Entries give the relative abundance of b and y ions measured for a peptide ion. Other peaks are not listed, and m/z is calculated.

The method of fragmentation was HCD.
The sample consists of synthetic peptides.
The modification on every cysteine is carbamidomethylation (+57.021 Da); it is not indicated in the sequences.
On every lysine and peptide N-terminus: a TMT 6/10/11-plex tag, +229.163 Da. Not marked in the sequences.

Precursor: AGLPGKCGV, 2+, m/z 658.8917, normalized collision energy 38
301.2073	25	b1
335.1384	3	y3
358.2288	45	b2
423.7389	12	y6^2+
471.3128	74	b3
491.8261	16	b6^2+
571.8414	9	b7^2+
600.3522	7	b8^2+
749.4177	12	y5
846.4705	100	y6
959.5546	5	y7
1016.5760	15	y8

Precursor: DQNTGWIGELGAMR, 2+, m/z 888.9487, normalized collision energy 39
175.1190	100	y1
345.1971	100	b1
434.2180	16	y4
473.2557	35	b2
547.3021	84	y5
587.2986	43	b3
688.3463	29	b4
733.3661	45	y7
745.3678	64	b5
846.4502	30	y8
931.4471	81	b6
1044.5311	33	b7
1089.5510	44	y10
1190.5986	25	y11
1230.5952	20	b9
1304.6416	27	y12
1432.7002	48	y13
1471.7379	13	b12

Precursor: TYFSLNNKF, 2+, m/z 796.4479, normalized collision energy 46
331.2179	100	b1
476.2767	12	y6^2+
494.2812	76	b2
523.3442	21	y2
637.3871	16	y3
641.3496	64	b3
728.3817	71	b4
751.4300	19	y4
841.4657	12	b5
864.5141	4	y5
951.5461	11	y6
955.5087	12	b6
1069.5516	7	b7

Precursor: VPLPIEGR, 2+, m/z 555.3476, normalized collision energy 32
175.1190	6	y1
232.1404	26	y2
286.1635	1	y5^2+
329.2386	60	b1
426.2914	1	b2
539.3754	15	b3
571.3198	7	y5
684.4039	1	y6
749.5123	7	b5
781.4567	100	y7
878.5549	15	b6
935.5764	3	b7

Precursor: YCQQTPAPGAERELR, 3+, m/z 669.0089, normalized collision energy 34
175.1190	33	y1
287.1770	33	y4^2+
288.2030	100	y2
393.2336	22	b1
464.2540	33	y8^2+
548.2989	33	y10^2+
553.2642	22	b2
681.3228	22	b3
809.3813	22	b4
859.4119	44	b13^2+
915.9539	11	b14^2+

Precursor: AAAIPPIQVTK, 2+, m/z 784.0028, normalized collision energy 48
301.2073	36	b1
372.2444	94	b2
376.2757	16	y1
443.2816	100	b3
477.3234	21	y2
506.3236	1	y7^2+
556.3656	18	b4
576.3918	10	y3
704.4504	8	y4
817.5345	3	y5
914.5872	5	y6
1011.6400	5	y7

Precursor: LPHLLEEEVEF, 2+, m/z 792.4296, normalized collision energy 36
166.0863	11	y1
295.1288	2	y2
343.2543	43	b1
402.2707	36	b5^2+
440.3070	12	b2
466.7920	79	b6^2+
531.3133	87	b7^2+
577.3660	100	b3
595.8346	72	b8^2+
645.3688	5	b9^2+
690.4500	50	b4
803.5341	27	b5
932.5767	12	b6
1061.6193	11	b7
1190.6619	14	b8
1289.7302	2	b9

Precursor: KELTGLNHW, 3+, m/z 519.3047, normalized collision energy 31
205.0972	4	y1
342.1561	7	y2
358.7390	3	b2^2+
415.2810	2	b3^2+
465.8049	3	b4^2+
494.3156	12	b5^2+
550.8576	25	b6^2+
607.8791	100	b7^2+
676.4086	10	b8^2+
987.6239	1	b5
1100.7080	1	b6
1214.7509	4	b7

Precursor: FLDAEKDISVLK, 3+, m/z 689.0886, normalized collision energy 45
376.2757	78	y1
377.2386	61	b1
489.3598	46	y2
490.3227	22	b2
581.8472	4	b6^2+
588.4282	15	y3
605.3496	100	b3
630.9182	3	y7^2+
639.3607	59	b7^2+
675.4603	34	y4
676.3867	18	b4
695.4395	3	y8^2+
695.9028	10	b8^2+
730.9581	11	y9^2+
739.4188	17	b9^2+
788.5443	22	y5
788.9530	5	b10^2+
805.4293	28	b5
845.0135	2	y11^2+
845.4950	5	b11^2+
903.5712	12	y6
1277.7142	6	b7
1390.7982	3	b8

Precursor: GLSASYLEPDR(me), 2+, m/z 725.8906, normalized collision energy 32
189.1346	100	y1
287.1917	12	b1
304.1616	1	y2
400.2757	13	b2
401.2143	57	y3
487.3078	9	b3
530.2569	3	y4
558.3448	9	b4
643.3409	5	y5
645.3769	13	b5
806.4043	3	y6
808.4402	19	b6
921.5243	14	b7
964.4734	5	y8
1050.5669	39	b8
1164.5895	3	y10
1262.6466	16	b10

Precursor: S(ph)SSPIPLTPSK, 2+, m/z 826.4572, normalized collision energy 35
376.2757	19	y1
397.1686	13	b1
436.2762	3	y6^2+
463.3078	3	y2
484.2006	2	b2
560.3605	100	y3
571.2326	7	b3
661.4082	31	y4
668.2854	1	b4
774.4922	4	y5
781.3694	17	b5
871.5450	75	y6
984.6291	2	y7
991.5063	1	b7
1081.6819	10	y8
1168.7139	2	y9
1255.7460	2	y10

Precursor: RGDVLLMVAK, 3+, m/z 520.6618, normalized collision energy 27
273.6943	6	y3^2+
279.6635	28	b3^2+
329.1977	7	b4^2+
339.2145	6	y4^2+
376.2757	26	y1
385.7397	26	b5^2+
395.7565	1	y5^2+
442.2818	77	b6^2+
443.2928	5	b2
447.3128	83	y2
507.8020	100	b7^2+
546.3813	50	y3
557.3362	66	b8^2+
592.8548	15	b9^2+
657.3881	1	b4
677.4218	26	y4
770.4722	7	b5
790.5058	5	y5
883.5563	10	b6
903.5899	1	y6
1002.6583	4	y7
1014.5967	6	b7